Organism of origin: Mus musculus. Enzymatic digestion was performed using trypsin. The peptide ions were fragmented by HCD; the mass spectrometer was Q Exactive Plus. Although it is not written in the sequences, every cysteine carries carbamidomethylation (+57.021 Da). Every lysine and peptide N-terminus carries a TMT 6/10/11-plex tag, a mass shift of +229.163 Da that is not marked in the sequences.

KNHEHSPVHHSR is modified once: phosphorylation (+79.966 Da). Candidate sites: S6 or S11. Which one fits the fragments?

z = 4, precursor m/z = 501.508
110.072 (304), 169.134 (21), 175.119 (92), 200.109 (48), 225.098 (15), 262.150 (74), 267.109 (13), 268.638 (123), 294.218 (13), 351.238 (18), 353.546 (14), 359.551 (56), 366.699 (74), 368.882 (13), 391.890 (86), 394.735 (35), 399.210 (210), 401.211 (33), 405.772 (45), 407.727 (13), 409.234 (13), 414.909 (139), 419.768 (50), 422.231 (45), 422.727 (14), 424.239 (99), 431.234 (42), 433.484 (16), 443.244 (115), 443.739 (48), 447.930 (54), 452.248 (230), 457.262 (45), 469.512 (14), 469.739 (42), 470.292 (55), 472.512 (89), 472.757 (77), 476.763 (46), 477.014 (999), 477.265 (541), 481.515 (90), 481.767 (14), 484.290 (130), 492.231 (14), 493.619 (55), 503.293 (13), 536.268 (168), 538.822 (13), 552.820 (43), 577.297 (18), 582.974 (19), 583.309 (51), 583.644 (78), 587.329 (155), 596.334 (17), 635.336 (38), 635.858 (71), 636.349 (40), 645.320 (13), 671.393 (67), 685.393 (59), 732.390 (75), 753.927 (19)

The modification sits at S6, so the peptide is KNHEHS[+79.9663]PVHHSR. The signal assigned to y4^2 at 268.638, y3 at 399.210 and y4 at 536.268 is compatible with S6 and not with S11.

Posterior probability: 99%
Assignments: prec-98^4 at 477.014, prec-98^4 M+1 at 477.265, immonium H at 110.072, y3 at 399.210, y4 at 536.268, b6-98^2 at 587.329, b4^2 at 484.290, y4^2 at 268.638, y1 at 175.119, y6 at 732.390, y2 at 262.150, y6^2 at 366.699, b7-98^2 at 635.858, b8-98^2 at 685.393, b3^2 at 419.768, y3^2 at 200.109, b5^2 at 552.820, y8-98^2 at 469.739, y5 at 635.336, y7-98^2 at 401.211, b9-98^2 at 753.927, b2^2 at 351.238, int(HS) at 225.098, b1^2 at 294.218, int(HE) at 267.109, b5^3 at 368.882